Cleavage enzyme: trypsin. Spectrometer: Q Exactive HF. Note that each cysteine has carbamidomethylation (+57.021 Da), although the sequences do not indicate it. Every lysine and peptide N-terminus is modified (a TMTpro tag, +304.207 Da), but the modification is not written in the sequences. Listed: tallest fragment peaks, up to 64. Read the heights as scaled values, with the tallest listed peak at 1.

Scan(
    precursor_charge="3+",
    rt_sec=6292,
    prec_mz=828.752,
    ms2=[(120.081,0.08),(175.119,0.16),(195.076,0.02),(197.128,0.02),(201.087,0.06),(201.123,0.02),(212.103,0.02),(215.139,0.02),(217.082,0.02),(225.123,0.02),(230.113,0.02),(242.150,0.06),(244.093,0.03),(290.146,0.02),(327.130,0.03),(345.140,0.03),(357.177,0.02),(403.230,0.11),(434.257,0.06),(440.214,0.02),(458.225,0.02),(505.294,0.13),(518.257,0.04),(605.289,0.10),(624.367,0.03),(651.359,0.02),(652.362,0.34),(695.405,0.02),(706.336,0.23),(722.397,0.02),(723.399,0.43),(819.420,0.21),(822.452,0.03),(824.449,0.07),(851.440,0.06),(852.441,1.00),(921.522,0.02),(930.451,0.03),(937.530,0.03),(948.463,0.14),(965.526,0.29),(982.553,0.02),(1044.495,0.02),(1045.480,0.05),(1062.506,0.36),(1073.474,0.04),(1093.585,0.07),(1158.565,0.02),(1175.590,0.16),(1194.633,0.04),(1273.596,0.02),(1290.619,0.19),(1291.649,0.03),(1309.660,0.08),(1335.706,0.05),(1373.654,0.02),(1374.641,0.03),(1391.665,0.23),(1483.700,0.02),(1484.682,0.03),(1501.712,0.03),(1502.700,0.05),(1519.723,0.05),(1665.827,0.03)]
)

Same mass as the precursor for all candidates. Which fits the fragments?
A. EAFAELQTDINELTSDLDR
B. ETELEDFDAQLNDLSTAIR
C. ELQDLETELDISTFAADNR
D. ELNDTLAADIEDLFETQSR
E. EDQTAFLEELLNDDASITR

Answer: A (EAFAELQTDINELTSDLDR).

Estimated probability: 0.99
Peak assignments:
imm(F)	120.081
y1	175.119
int(LT-H2O)	197.128
int(AE)	201.087
int(QT-H2O)	212.103
int(LT)	215.139
int(TD)	217.082
int(QT)	230.113
int(LQ)	242.150
int(NE)	244.093
y2	290.146
int(QTD-H2O)	327.130
int(QTD)	345.140
int(INE)	357.177
y3	403.230
b1	434.257
int(LQTD)	458.225
b2	505.294
y4	518.257
y5	605.289
a3	624.367
b3	652.362
a4	695.405
y6	706.336
b4	723.399
y7	819.420
a5	824.449
b5	852.441
y8-H2O	930.451
a6	937.530
y8	948.463
b6	965.526
y9-H2O	1044.495
y9-NH3	1045.480
y9	1062.506
b7	1093.585
y10-NH3	1158.565
y10	1175.590
b8	1194.633
y11-NH3	1273.596
y11	1290.619
b9-H2O	1291.649
b9	1309.660
y12-H2O	1373.654
y12-NH3	1374.641
y12	1391.665
y13-H2O	1501.712
y13-NH3	1502.700
y13	1519.723
b12	1665.827